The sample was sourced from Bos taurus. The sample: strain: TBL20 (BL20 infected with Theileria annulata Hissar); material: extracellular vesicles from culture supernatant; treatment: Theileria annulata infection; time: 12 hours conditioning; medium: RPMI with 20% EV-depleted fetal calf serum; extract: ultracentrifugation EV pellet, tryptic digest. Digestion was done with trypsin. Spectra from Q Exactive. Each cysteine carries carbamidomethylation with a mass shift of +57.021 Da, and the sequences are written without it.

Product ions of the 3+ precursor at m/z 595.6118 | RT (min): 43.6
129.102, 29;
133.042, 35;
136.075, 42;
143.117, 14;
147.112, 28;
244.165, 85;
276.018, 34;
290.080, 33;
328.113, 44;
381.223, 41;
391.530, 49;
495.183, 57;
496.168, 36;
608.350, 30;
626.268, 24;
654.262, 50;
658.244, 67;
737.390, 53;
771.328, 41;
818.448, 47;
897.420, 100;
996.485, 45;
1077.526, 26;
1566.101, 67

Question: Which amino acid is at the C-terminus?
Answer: Lysine [K].

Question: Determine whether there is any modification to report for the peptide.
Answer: No, none to report.

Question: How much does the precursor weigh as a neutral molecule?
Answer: A neutral mass of 1783.814 Da follows from (m/z − 1.00728) × 3.

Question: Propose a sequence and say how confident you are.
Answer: QGPDDYLVCEVQHPK [99%]

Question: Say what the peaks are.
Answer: 147.112 -> y1; 244.165 -> y2; 381.223 -> y3; 608.350 -> y5; 737.390 -> y6; 897.420 -> y7; 996.485 -> y8; 771.328 -> b13^2+; 129.102 -> y1-H2O; 495.183 -> b5-H2O; 496.168 -> b5-NH3; 658.244 -> b6-H2O; 290.080 -> internal CE; 328.113 -> internal PDD; 133.042 -> Imm-C(cam); 136.075 -> Imm-Y